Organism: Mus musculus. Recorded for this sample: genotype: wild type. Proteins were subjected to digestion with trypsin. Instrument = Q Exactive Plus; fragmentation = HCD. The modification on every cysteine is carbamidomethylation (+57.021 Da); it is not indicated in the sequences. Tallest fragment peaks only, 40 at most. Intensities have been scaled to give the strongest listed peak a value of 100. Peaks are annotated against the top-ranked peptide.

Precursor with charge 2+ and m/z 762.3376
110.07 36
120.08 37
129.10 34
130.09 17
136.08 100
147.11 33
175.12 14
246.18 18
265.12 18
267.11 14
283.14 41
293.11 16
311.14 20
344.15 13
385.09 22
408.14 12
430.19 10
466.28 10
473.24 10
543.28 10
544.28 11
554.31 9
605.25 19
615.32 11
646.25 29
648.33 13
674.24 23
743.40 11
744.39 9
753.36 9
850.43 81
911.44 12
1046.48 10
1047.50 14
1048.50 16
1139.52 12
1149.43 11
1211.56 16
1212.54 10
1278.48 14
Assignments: y1 = 147.11, y2 = 246.18, y7 = 850.43, b2 = 293.11, b3 = 408.14, b5 = 674.24, b9 = 1149.43, b10 = 1278.48, y1-18 = 129.10, y1-17 = 130.09, y5-18 = 648.33, a2 = 265.12, a5 = 646.25, EH internal = 267.11, PSYQE internal = 605.25, immonium H = 110.07, immonium Y = 136.08
What it could be:
#1 YEDEHPSYQEVK	99%
PTMs: none
Molecular formula: C67H94N16O25
Precursor mass error: +2.0 ppm
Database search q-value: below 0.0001
Precursor neutral mass: 1522.661 Da
Stretches of unproven order: Y1-E2, E4-H5, P6-Q9